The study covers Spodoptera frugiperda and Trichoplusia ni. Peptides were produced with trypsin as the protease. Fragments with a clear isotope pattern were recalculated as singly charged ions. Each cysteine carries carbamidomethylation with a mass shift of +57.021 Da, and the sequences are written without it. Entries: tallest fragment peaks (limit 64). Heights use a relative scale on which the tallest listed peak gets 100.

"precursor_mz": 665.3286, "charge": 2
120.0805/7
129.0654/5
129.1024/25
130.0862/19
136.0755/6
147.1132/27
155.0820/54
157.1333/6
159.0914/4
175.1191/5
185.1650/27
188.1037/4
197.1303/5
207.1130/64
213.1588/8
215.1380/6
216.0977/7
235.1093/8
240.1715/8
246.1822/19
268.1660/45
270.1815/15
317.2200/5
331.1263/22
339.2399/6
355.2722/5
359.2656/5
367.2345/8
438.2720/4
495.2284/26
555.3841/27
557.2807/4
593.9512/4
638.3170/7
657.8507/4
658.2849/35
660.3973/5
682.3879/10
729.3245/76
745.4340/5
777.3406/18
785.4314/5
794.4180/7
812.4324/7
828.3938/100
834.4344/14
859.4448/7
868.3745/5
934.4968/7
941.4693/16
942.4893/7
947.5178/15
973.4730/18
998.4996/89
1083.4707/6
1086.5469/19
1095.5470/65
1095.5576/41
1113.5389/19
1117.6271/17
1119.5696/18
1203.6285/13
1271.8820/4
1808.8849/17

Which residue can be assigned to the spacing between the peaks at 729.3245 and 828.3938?
A difference of 99.0693 is observed; it matches valine (V), residue mass 99.0684.

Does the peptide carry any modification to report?
No, none to report.

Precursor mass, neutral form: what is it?
1328.643 Da, where the mass equals 2 times (m/z − 1.00728).

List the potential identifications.
SFPGIVAYCTSK - 0.99

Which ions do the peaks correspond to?
120.0805 → imm(F)
129.1024 → y1-H2O
130.0862 → y1-NH3
136.0755 → imm(Y)
147.1132 → y1
155.0820 → internal-PG
185.1650 → internal-IV-CO
207.1130 → a2
213.1588 → internal-IV
235.1093 → b2
268.1660 → internal-PGI
270.1815 → internal-GIV
367.2345 → internal-PGIV
438.2720 → internal-PGIVA
495.2284 → y4
658.2849 → y5
729.3245 → y6
828.3938 → y7
941.4693 → y8
998.4996 → y9
1095.5470 → y10

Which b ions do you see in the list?
b2.

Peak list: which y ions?
y1, y4, y5, y6, y7, y8, y9 and y10.